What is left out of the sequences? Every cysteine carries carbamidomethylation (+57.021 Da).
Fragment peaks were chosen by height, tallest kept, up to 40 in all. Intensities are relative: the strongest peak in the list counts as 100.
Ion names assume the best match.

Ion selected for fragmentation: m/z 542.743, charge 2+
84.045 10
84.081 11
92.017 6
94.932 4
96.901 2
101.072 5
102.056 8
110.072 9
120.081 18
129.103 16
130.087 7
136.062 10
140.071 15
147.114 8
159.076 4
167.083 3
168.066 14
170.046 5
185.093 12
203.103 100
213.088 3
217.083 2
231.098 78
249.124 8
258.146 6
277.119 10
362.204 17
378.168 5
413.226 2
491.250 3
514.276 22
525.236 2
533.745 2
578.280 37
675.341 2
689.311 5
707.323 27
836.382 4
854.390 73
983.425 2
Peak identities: a2 at 203.103 | b2 at 231.098 | y7 at 854.390 | y5 at 578.280 | y6 at 707.323 | F immonium at 120.081 | y3 at 362.204 | y1-H2O at 129.103 | K-NH3 immonium at 84.081 | int(EF) at 277.119 | E-H2O immonium at 84.045 | int(EF-CO) at 249.124 | E immonium at 102.056 | y1 at 147.114 | y1-NH3 at 130.087 | y2-NH3 at 258.146 | b3 at 378.168 | y6-H2O at 689.311 | Q immonium at 101.072 | y7-H2O at 836.382 | b2-H2O at 213.088 | y4 at 491.250 | int(ES) at 217.083 | y8 at 983.425 | parent-H2O(2+) at 533.745
Candidate sequences:
* TEFESESQK, probability 99%
Molecular formula: C45H69N11O20; Calculated mass: 1083.4720 Da; Cleavages seen: 7 of 8; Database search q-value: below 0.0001; Protein: Melanoma inhibitory activity protein 2 (Mia2, Q91ZV0); Protein positions: 964-972; Taxon: Mus musculus

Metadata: Organism(s): Mus musculus. Recorded for this sample: material: primary hepatocytes; genotype: liver-specific Cluh knockout. Protease used: trypsin. Instrument = Q Exactive; fragmentation = HCD.